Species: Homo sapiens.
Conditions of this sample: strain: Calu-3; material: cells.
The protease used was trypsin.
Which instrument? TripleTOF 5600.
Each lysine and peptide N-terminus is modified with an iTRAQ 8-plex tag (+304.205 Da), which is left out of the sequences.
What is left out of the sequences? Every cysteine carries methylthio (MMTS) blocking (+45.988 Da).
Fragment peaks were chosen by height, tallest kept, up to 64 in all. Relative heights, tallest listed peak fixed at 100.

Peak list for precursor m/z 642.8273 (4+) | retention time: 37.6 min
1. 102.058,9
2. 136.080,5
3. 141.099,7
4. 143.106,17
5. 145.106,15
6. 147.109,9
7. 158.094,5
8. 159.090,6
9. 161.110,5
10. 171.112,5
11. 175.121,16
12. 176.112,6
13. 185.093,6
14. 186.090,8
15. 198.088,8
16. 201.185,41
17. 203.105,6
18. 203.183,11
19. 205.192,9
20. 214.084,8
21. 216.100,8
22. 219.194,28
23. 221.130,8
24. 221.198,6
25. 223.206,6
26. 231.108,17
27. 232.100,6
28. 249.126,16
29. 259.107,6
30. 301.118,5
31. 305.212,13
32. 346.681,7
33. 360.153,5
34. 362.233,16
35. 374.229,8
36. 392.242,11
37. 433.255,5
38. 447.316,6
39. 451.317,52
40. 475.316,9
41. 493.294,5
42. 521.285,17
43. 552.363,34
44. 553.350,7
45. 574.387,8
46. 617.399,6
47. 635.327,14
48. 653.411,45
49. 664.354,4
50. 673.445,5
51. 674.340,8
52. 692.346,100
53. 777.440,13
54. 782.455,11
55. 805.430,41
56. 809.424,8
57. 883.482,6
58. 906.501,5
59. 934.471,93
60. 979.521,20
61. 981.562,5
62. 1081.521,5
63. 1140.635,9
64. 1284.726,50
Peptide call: SENGLEFTSSGSANTETTK [almost certain, 99%]
Mods: only the fixed ones | Elemental formula: C93[13C]14H174N28[15N]2O42 | Precursor mass error: -0.4 ppm | Bond coverage: 10 of 18 | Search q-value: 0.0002 | Protein match: Non-selective voltage-gated ion channel VDAC1 (VDAC1, P21796) | Residues: 35-53 | Species: Homo sapiens | Order not shown by the fragments: F7-T15
Fragment ions:
1. 102.058,9 "none"
2. 136.080,5 "none"
3. 141.099,7 "none"
4. 143.106,17 "none"
5. 145.106,15 "none"
6. 147.109,9 "none"
7. 158.094,5 "none"
8. 159.090,6 "none"
9. 161.110,5 "none"
10. 171.112,5 "internal GL"
11. 175.121,16 "none"
12. 176.112,6 "none"
13. 185.093,6 "none"
14. 186.090,8 "none"
15. 198.088,8 "none"
16. 201.185,41 "none"
17. 203.105,6 "none"
18. 203.183,11 "none"
19. 205.192,9 "none"
20. 214.084,8 "none"
21. 216.100,8 "none"
22. 219.194,28 "none"
23. 221.130,8 "none"
24. 221.198,6 "none"
25. 223.206,6 "none"
26. 231.108,17 "none"
27. 232.100,6 "none"
28. 249.126,16 "none"
29. 259.107,6 "none"
30. 301.118,5 "none"
31. 305.212,13 "intact tag"
32. 346.681,7 "none"
33. 360.153,5 "none"
34. 362.233,16 "none"
35. 374.229,8 "none"
36. 392.242,11 "b1"
37. 433.255,5 "none"
38. 447.316,6 "none"
39. 451.317,52 "y1"
40. 475.316,9 "none"
41. 493.294,5 "a2"
42. 521.285,17 "b2"
43. 552.363,34 "y2"
44. 553.350,7 "none"
45. 574.387,8 "none"
46. 617.399,6 "none"
47. 635.327,14 "b3"
48. 653.411,45 "y3"
49. 664.354,4 "a4"
50. 673.445,5 "none"
51. 674.340,8 "b4-H2O"
52. 692.346,100 "b4"
53. 777.440,13 "a5"
54. 782.455,11 "y4"
55. 805.430,41 "b5"
56. 809.424,8 "none"
57. 883.482,6 "none"
58. 906.501,5 "none"
59. 934.471,93 "b6"
60. 979.521,20 "y6-H2O"
61. 981.562,5 "none"
62. 1081.521,5 "none"
63. 1140.635,9 "none"
64. 1284.726,50 "none"